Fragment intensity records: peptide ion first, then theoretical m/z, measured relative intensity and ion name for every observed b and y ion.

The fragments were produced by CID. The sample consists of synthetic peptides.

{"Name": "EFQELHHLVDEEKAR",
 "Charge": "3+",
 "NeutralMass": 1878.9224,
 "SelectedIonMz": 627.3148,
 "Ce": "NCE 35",
 "mz": [175.119, 246.156, 252.150, 277.118, 316.672, 374.185, 374.251, 392.685, 405.177, 423.719, 461.214, 480.261, 503.294, 517.756, 534.219, 548.791, 567.291, 617.320, 632.336, 647.304, 673.862, 689.325, 747.363, 753.847, 784.362, 802.413, 817.894, 846.432, 853.413, 875.947, 921.421, 959.516, 1034.505, 1096.575, 1133.574, 1233.633, 1248.601, 1377.643, 1506.686],
 "y": [1, 6, 2, 3, 24, 27, 27, 2, 5, 11, 4, 25, 23, 22, 6, 60, 14, 100, 19, 4, 67, 11, 63, 6, 9, 60, 5, 31, 8, 7, 5, 8, 1, 2, 2, 1, 3, 1, 1],
 "assignment": ["y_1+", "y_2+", "y_4++", "b_2+", "y_5++", "y_6++", "y_3+", "b_6++", "b_3+", "y_7++", "b_7++", "y_8++", "y_4+", "b_8++", "b_4+", "y_9++", "b_9++", "y_10++", "y_5+", "b_5+", "y_11++", "b_11++", "y_6+", "b_12++", "b_6+", "y_13++", "b_13++", "y_7+", "b_14++", "y_14++", "b_7+", "y_8+", "b_8+", "y_9+", "b_9+", "y_10+", "b_10+", "b_11+", "b_12+"]}

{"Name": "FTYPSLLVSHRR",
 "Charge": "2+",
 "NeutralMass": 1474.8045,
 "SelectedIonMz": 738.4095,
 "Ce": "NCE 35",
 "mz": [249.123, 331.220, 384.235, 412.187, 440.777, 468.279, 484.293, 509.239, 532.820, 555.311, 573.303, 596.271, 614.352, 651.354, 654.379, 664.875, 709.356, 767.464, 822.440, 880.548, 921.508, 967.580, 1008.540, 1064.632, 1145.599, 1227.696, 1301.700, 1328.743],
 "y": [9, 6, 5, 5, 6, 8, 8, 7, 100, 23, 12, 11, 51, 9, 25, 32, 33, 9, 6, 5, 8, 6, 2, 29, 6, 4, 58, 6],
 "assignment": ["b_2+", "y_2+", "y_6++", "b_3+", "y_7++", "y_3+", "y_8++", "b_4+", "y_9++", "y_4+", "b_10++", "b_5+", "y_10++", "b_11++", "y_5+", "y_11++", "b_6+", "y_6+", "b_7+", "y_7+", "b_8+", "y_8+", "b_9+", "y_9+", "b_10+", "y_10+", "b_11+", "y_11+"]}

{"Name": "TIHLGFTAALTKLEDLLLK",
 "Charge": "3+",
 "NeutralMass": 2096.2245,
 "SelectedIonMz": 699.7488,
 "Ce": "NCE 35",
 "mz": [215.139, 233.145, 243.686, 260.197, 335.190, 352.198, 373.281, 385.713, 421.232, 422.263, 456.751, 465.282, 486.310, 486.365, 513.293, 522.303, 536.834, 563.816, 593.376, 601.392, 628.895, 664.413, 669.372, 684.406, 714.937, 730.435, 748.927, 770.420, 806.441, 816.982, 841.457, 843.519, 862.983, 873.524, 912.494, 919.525, 942.054, 971.614, 976.067, 998.596, 1025.578, 1072.661, 1126.625, 1185.745, 1254.720, 1256.782, 1327.820, 1428.867, 1632.957],
 "y": [1, 1, 1, 2, 1, 11, 1, 1, 1, 1, 1, 7, 9, 9, 1, 1, 2, 1, 1, 2, 100, 1, 2, 1, 2, 3, 2, 1, 9, 42, 1, 7, 3, 27, 4, 4, 23, 3, 3, 1, 2, 2, 1, 1, 1, 1, 1, 1, 1],
 "assignment": ["b_2+", "b_4++", "y_4++", "y_2+", "b_6++", "b_3+", "y_3+", "b_7++", "b_8++", "y_7++", "b_9++", "b_4+", "y_8++", "y_4+", "b_10++", "b_5+", "y_9++", "b_11++", "y_10++", "y_5+", "y_11++", "y_12++", "b_6+", "b_13++", "y_13++", "y_6+", "b_14++", "b_7+", "b_15++", "y_15++", "b_8+", "y_7+", "b_16++", "y_16++", "b_9+", "b_17++", "y_17++", "y_8+", "b_18++", "y_18++", "b_10+", "y_9+", "b_11+", "y_10+", "b_12+", "y_11+", "y_12+", "y_13+", "y_15+"]}

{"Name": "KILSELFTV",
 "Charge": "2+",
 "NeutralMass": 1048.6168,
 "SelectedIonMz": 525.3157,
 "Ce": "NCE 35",
 "mz": [219.134, 242.186, 286.176, 355.270, 366.202, 416.252, 442.302, 466.776, 479.286, 571.345, 608.329, 684.429, 695.361, 808.445, 831.497, 921.529, 932.545],
 "y": [49, 4, 1, 34, 27, 4, 11, 82, 23, 33, 9, 47, 34, 8, 100, 1, 70],
 "assignment": ["y_2+", "b_2+", "b_5++", "b_3+", "y_3+", "b_7++", "b_4+", "b_8++", "y_4+", "b_5+", "y_5+", "b_6+", "y_6+", "y_7+", "b_7+", "y_8+", "b_8+"]}

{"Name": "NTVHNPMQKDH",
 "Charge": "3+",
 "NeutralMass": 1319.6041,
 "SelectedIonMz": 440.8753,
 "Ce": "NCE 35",
 "mz": [136.055, 156.077, 200.103, 216.098, 226.616, 264.132, 271.104, 283.638, 315.166, 329.652, 332.164, 378.179, 397.684, 399.199, 435.200, 452.225, 461.714, 503.730, 527.257, 553.264, 566.268, 583.275, 603.788, 658.298, 663.321, 755.350, 794.361, 869.393, 922.420],
 "y": [1, 3, 1, 9, 1, 1, 2, 1, 3, 1, 1, 14, 3, 4, 75, 2, 1, 55, 20, 100, 4, 11, 13, 1, 1, 3, 1, 1, 1],
 "assignment": ["y_2++", "y_1+", "y_3++", "b_2+", "b_4++", "y_4++", "y_2+", "b_5++", "b_3+", "y_5++", "b_6++", "y_6++", "b_7++", "y_3+", "y_7++", "b_4+", "b_8++", "y_8++", "y_4+", "y_9++", "b_5+", "b_10++", "y_10++", "y_5+", "b_6+", "y_6+", "b_7+", "y_7+", "b_8+"]}

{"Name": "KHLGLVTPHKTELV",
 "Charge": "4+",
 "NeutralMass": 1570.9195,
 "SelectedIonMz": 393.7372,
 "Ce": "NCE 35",
 "mz": [118.086, 127.087, 133.584, 146.094, 183.788, 190.126, 216.811, 218.637, 231.170, 266.161, 275.161, 275.179, 295.181, 324.713, 328.531, 341.866, 360.213, 363.711, 371.229, 375.237, 379.561, 398.568, 412.237, 436.262, 436.267, 447.926, 461.261, 462.761, 481.949, 492.293, 512.295, 549.351, 556.340, 568.837, 589.356, 597.348, 648.419, 653.890, 671.385, 722.420, 726.414, 749.467, 823.467, 846.520, 924.515, 1023.583],
 "y": [17, 1, 1, 1, 1, 1, 1, 6, 18, 19, 10, 10, 3, 15, 14, 31, 58, 36, 13, 30, 43, 1, 81, 52, 52, 7, 5, 82, 13, 21, 100, 5, 2, 51, 18, 40, 5, 5, 7, 1, 4, 2, 10, 1, 1, 1],
 "assignment": ["y_1+", "b_3+++", "b_2++", "b_4+++", "b_5+++", "b_3++", "b_6+++", "b_4++", "y_2+", "b_2+", "y_7+++", "b_5++", "y_5++", "b_6++", "b_9+++", "y_9+++", "y_3+", "y_6++", "b_10+++", "b_7++", "y_10+++", "y_11+++", "y_7++", "y_12+++", "b_4+", "b_12+++", "y_4+", "y_8++", "y_13+++", "b_9++", "y_9++", "b_5+", "b_10++", "y_10++", "y_5+", "y_11++", "b_6+", "y_12++", "b_12++", "y_13++", "y_6+", "b_7+", "y_7+", "b_8+", "y_8+", "y_9+"]}

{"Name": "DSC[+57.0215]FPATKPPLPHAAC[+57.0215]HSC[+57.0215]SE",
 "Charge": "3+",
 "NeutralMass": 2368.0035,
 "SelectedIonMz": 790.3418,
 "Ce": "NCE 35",
 "mz": [235.092, 310.111, 363.097, 395.123, 425.645, 454.203, 461.163, 482.155, 510.165, 529.693, 551.255, 578.219, 607.218, 607.797, 619.214, 656.324, 678.255, 683.287, 724.853, 731.814, 760.372, 779.245, 779.303, 795.861, 795.890, 846.385, 850.282, 875.906, 881.904, 907.398, 921.319, 930.430, 944.435, 987.951, 1003.964, 1004.451, 1058.378, 1067.966, 1083.979, 1101.503, 1111.482, 1127.495, 1155.431, 1214.587, 1268.515, 1311.640, 1365.567, 1448.699, 1462.620, 1590.715, 1590.773],
 "y": [1, 1, 6, 1, 1, 1, 1, 2, 3, 1, 1, 7, 1, 1, 1, 1, 2, 1, 3, 6, 4, 3, 3, 1, 1, 4, 2, 1, 5, 1, 13, 100, 2, 1, 19, 19, 2, 2, 1, 1, 1, 1, 3, 3, 1, 1, 1, 1, 2, 1, 1],
 "assignment": ["y_2+", "y_5++", "b_3+", "y_3+", "y_7++", "b_8++", "y_8++", "y_4+", "b_4+", "y_9++", "b_10++", "y_10++", "b_5+", "b_11++", "y_5+", "b_12++", "b_6+", "y_12++", "b_13++", "y_13++", "b_14++", "y_6+", "b_7+", "y_14++", "b_15++", "y_15++", "y_7+", "b_16++", "y_16++", "b_8+", "y_8+", "y_17++", "b_17++", "b_18++", "y_18++", "b_9+", "y_9+", "b_19++", "y_19++", "b_10+", "b_20++", "y_20++", "y_10+", "b_11+", "y_11+", "b_12+", "y_12+", "b_13+", "y_13+", "y_14+", "b_15+"]}

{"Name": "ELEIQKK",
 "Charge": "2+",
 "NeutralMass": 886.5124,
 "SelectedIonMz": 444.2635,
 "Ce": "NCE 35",
 "mz": [147.113, 243.134, 275.208, 323.200, 371.211, 372.177, 379.742, 403.266, 485.261, 516.350, 613.319, 645.393, 741.414, 758.477],
 "y": [43, 17, 59, 9, 39, 19, 15, 15, 6, 25, 65, 12, 100, 21],
 "assignment": ["y_1+", "b_2+", "y_2+", "y_5++", "b_6++", "b_3+", "y_6++", "y_3+", "b_4+", "y_4+", "b_5+", "y_5+", "b_6+", "y_6+"]}

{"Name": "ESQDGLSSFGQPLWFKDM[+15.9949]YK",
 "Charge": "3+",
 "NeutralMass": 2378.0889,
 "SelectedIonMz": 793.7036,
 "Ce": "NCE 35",
 "mz": [229.109, 310.176, 345.140, 424.205, 457.212, 460.167, 517.189, 517.244, 572.238, 622.313, 630.273, 686.342, 700.333, 714.853, 717.305, 788.387, 804.337, 831.903, 847.402, 875.419, 904.436, 931.961, 951.405, 960.472, 1008.427, 1017.985, 1033.481, 1035.467, 1082.014, 1125.530, 1136.485, 1146.565, 1233.538, 1243.618, 1346.622, 1371.677, 1428.698, 1532.702, 1575.766, 1662.798],
 "y": [1, 1, 1, 3, 1, 1, 2, 2, 2, 19, 4, 3, 5, 23, 2, 1, 1, 32, 2, 100, 1, 12, 2, 24, 1, 21, 1, 1, 1, 1, 1, 1, 1, 2, 1, 1, 1, 1, 1, 1],
 "assignment": ["y_3++", "y_2+", "b_3+", "y_6++", "y_3+", "b_4+", "b_5+", "y_7++", "y_4+", "y_9++", "b_6+", "y_10++", "y_5+", "y_11++", "b_7+", "y_12++", "b_8+", "y_13++", "y_6+", "y_14++", "b_16++", "y_15++", "b_9+", "y_16++", "b_10+", "y_17++", "y_7+", "b_18++", "y_18++", "y_19++", "b_11+", "y_8+", "b_12+", "y_9+", "b_13+", "y_10+", "y_11+", "b_14+", "y_12+", "y_13+"]}

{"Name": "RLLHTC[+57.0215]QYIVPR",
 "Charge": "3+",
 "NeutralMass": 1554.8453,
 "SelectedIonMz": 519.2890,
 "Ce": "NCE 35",
 "mz": [175.119, 186.124, 192.142, 260.671, 270.192, 272.172, 311.195, 324.197, 371.240, 383.277, 388.227, 391.211, 455.240, 468.242, 484.324, 520.335, 536.771, 587.295, 593.313, 621.383, 642.848, 643.837, 647.388, 691.374, 700.379, 775.446, 781.414, 909.472, 935.477, 1036.524, 1072.536, 1173.583, 1185.620],
 "y": [6, 1, 1, 11, 4, 30, 21, 4, 49, 27, 4, 31, 72, 15, 87, 2, 34, 7, 26, 17, 10, 5, 100, 4, 2, 60, 9, 5, 14, 5, 1, 1, 1],
 "assignment": ["y_1+", "y_3++", "b_3++", "b_4++", "b_2+", "y_2+", "b_5++", "y_5++", "y_3+", "b_3+", "y_6++", "b_6++", "b_7++", "y_7++", "y_4+", "b_4+", "b_8++", "y_9++", "b_9++", "b_5+", "b_10++", "y_10++", "y_5+", "b_11++", "y_11++", "y_6+", "b_6+", "b_7+", "y_7+", "y_8+", "b_8+", "y_9+", "b_9+"]}

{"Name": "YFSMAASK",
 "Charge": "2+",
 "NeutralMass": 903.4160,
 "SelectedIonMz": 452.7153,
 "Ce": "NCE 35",
 "mz": [147.113, 234.145, 254.133, 297.649, 305.182, 311.139, 371.184, 376.219, 398.171, 507.260, 529.212, 594.292, 600.249, 671.286, 741.360, 758.318],
 "y": [1, 1, 1, 1, 1, 38, 1, 2, 3, 4, 1, 100, 1, 1, 6, 1],
 "assignment": ["y_1+", "y_2+", "y_5++", "y_6++", "y_3+", "b_2+", "y_7++", "y_4+", "b_3+", "y_5+", "b_4+", "y_6+", "b_5+", "b_6+", "y_7+", "b_7+"]}

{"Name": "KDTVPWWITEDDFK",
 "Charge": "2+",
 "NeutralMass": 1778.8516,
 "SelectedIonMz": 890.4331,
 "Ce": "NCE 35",
 "mz": [294.181, 345.177, 409.208, 444.245, 457.232, 513.774, 524.235, 527.248, 541.298, 564.298, 620.288, 628.819, 653.278, 668.814, 718.348, 727.377, 754.325, 768.872, 817.380, 826.386, 867.409, 913.457, 1026.541, 1053.489, 1127.588, 1239.568, 1256.631, 1336.621, 1371.658, 1435.689, 1486.685, 1536.737, 1633.753, 1651.764],
 "y": [6, 1, 3, 10, 1, 1, 3, 1, 1, 1, 1, 1, 2, 2, 1, 3, 12, 1, 1, 3, 12, 4, 9, 9, 2, 4, 3, 100, 5, 3, 16, 5, 4, 6],
 "assignment": ["y_2+", "b_3+", "y_3+", "b_4+", "b_7++", "b_8++", "y_4+", "y_8++", "b_5+", "b_9++", "y_9++", "b_10++", "y_5+", "y_10++", "y_11++", "b_6+", "y_6+", "y_12++", "b_13++", "y_13++", "y_7+", "b_7+", "b_8+", "y_8+", "b_9+", "y_9+", "b_10+", "y_10+", "b_11+", "y_11+", "b_12+", "y_12+", "b_13+", "y_13+"]}

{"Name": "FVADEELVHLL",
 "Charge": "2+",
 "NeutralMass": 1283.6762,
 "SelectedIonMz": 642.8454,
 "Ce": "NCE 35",
 "mz": [245.186, 247.144, 318.181, 362.224, 382.245, 426.745, 433.208, 481.313, 484.258, 519.777, 520.756, 562.251, 569.311, 577.298, 594.397, 691.293, 723.440, 804.377, 852.483, 903.446, 967.509, 1038.547, 1040.505, 1137.615, 1153.589],
 "y": [6, 26, 6, 1, 40, 1, 6, 16, 1, 3, 22, 6, 3, 18, 17, 7, 15, 13, 13, 27, 22, 100, 17, 1, 2],
 "assignment": ["y_2+", "b_2+", "b_3+", "y_6++", "y_3+", "y_7++", "b_4+", "y_4+", "y_8++", "y_9++", "b_9++", "b_5+", "y_10++", "b_10++", "y_5+", "b_6+", "y_6+", "b_7+", "y_7+", "b_8+", "y_8+", "y_9+", "b_9+", "y_10+", "b_10+"]}